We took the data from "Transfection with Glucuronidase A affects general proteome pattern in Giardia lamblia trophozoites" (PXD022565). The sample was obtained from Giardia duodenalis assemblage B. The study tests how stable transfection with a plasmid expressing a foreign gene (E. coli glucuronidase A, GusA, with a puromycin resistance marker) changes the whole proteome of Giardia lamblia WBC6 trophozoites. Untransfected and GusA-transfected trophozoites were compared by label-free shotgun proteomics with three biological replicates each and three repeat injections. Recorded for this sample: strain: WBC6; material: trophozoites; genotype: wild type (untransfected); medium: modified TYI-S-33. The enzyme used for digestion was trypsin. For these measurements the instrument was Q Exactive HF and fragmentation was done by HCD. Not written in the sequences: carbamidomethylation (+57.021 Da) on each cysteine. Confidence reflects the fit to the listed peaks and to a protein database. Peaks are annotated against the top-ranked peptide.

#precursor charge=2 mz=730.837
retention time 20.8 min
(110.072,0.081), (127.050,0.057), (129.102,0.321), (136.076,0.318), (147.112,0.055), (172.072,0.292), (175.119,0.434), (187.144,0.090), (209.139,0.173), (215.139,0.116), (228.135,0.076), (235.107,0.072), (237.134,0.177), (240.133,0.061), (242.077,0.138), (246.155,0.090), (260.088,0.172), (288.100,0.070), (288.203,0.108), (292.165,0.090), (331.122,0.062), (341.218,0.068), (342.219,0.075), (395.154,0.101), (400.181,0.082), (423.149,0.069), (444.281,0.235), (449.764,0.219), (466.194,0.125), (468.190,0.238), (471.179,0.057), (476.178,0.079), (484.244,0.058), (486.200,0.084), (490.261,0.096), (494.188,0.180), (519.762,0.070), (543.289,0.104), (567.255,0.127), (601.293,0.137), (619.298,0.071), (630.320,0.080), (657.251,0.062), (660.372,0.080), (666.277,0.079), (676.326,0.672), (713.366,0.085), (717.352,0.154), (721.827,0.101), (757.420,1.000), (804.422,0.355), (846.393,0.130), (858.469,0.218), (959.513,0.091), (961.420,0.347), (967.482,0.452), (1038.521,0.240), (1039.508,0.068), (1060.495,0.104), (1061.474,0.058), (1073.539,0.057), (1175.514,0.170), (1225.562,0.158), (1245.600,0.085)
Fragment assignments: b2-H2O = 127.050, Imm-Y = 136.076, y1 = 175.119, b3-H2O = 242.077, b3 = 260.088, a4 = 395.154, b4 = 423.149, a5 = 466.194, b5-H2O = 476.178, y8++ = 484.244, y4 = 490.261, b5 = 494.188, y9++ = 519.762, y10++ = 601.293, y5 = 619.298, b6 = 657.251, y6 = 676.326, p-H2O++ = 721.827, y7 = 804.422, y8 = 967.482, y9 = 1038.521
Putative peptide: GSDYAYKGELSDR
Assignment confidence: 99%
Mods: none | Monoisotopic mass: 1459.6579 Da | Matched intensity: 39% | Stretches of unproven order: G1-D3, L10-D12